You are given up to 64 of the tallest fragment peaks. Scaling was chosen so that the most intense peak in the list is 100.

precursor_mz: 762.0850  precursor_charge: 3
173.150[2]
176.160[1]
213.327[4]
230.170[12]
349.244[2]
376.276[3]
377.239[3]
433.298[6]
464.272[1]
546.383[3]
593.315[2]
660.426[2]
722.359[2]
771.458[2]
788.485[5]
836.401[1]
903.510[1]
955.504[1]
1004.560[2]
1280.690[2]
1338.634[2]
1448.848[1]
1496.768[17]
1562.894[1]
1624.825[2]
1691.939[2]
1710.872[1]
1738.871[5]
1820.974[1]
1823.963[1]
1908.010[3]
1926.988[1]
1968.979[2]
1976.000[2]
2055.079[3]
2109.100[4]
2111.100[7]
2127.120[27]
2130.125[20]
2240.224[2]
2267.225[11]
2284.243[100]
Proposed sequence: [TMT6plex]-FSEENSK[TMT6plex]TDQNLGK[TMT6plex] (0.99)
PTMs: a TMT 6/10/11-plex tag on the N-terminus, a TMT 6/10/11-plex tag on K7 and a TMT 6/10/11-plex tag on K14; Formula: C90[13C]12H165N22[15N]3O33; Calculated monoisotopic mass: 2283.2315 Da; Explained intensity: 66%; Bond coverage: 12 of 13; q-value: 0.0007; Observed mass: 2283.233 Da; Order taken from the database: S6-K7
Fragment assignments:
ion	m/z
tag ion	230.170
a1	349.244
y1	376.276
b1	377.239
y2	433.298
b2	464.272
y3	546.383
b3	593.315
y4	660.426
b4	722.359
y5-NH3	771.458
y5	788.485
b5	836.401
y6	903.510
y7	1004.560
b7	1280.690
y9	1448.848
b9	1496.768
y10	1562.894
b10	1624.825
y11	1691.939
a11	1710.872
b11	1738.871
y12	1820.974
y13	1908.010
p	2284.243

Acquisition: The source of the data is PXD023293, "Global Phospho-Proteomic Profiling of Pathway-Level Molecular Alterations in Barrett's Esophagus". Sampled organism(s): Homo sapiens. Sample details: material: esophageal biopsy; multiplexed: Barrett's esophagus, paired adjacent normal and non-Barrett's control biopsies. Enzyme: trypsin. Instrument of acquisition: Q Exactive HF-X. Fragment m/z values are singly charged equivalents where a charge could be assigned, and as recorded otherwise.